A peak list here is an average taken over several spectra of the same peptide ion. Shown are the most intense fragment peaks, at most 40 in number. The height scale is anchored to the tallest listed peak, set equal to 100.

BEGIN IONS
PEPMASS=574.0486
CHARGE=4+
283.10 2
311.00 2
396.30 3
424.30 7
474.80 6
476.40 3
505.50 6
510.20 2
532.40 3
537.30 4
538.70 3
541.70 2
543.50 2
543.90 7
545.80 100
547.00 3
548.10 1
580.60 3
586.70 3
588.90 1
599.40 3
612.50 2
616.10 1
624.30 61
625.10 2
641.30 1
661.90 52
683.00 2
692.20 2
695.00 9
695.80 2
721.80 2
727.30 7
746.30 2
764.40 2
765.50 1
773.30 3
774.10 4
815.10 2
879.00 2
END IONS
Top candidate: GGPVLLQDSHLIDVFQHFDR
Reliability: confident
Theoretical neutral mass: 2292.1651 Da | Share of listed intensity explained: 44% | Bonds covered: 7 of 19 | From protein: Catalase (cta1, P55306) | Position in protein: 32-51
Peak labels:
- 424.30: b5
- 474.80: y7(2+)
- 532.40: y8(2+)
- 537.30: b6
- 624.30: y15(3+)
- 661.90: y16(3+)
- 695.00: y17(3+)
- 815.10: y13(2+)

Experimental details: This one is from Schizosaccharomyces pombe. The spectra were recorded with CID fragmentation. The fragment scans are low resolution (about ±0.5 m/z).